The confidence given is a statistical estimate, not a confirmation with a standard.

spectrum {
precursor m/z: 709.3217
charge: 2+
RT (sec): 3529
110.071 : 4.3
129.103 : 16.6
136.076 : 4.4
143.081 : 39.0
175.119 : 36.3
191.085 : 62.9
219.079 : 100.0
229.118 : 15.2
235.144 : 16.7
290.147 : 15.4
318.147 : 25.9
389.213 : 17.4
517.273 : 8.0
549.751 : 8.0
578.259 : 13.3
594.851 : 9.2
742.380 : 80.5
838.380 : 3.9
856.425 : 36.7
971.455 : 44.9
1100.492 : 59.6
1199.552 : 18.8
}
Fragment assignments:
y1: 175.119
y2: 290.147
y3: 389.213
y4: 517.273
y6: 742.380
y7: 856.425
y8: 971.455
y9: 1100.492
y10: 1199.552
b2: 219.079
b3: 318.147
a2: 191.085
VE internal: 229.118
Assignment: AM(ox)VEDNPQQVDR
ID confidence: 70%
Other possibilities: SMVEDNPQQVDR, probability 20%
More than one peptide fits the precursor and some of the fragments.

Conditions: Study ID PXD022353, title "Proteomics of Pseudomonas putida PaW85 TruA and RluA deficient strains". Taxonomy: Pseudomonas putida KT2440. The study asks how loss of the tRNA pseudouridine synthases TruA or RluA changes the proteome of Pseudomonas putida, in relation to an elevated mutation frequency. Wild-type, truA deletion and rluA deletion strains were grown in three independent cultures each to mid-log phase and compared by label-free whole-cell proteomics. Sample conditions: strain: PaW85 (KT2440 isogenic); material: whole cells; genotype: wild type; medium: M9 glucose + casamino acids; time: mid-log phase. Protein cleavage by trypsin. Acquisition was done on LTQ Orbitrap XL.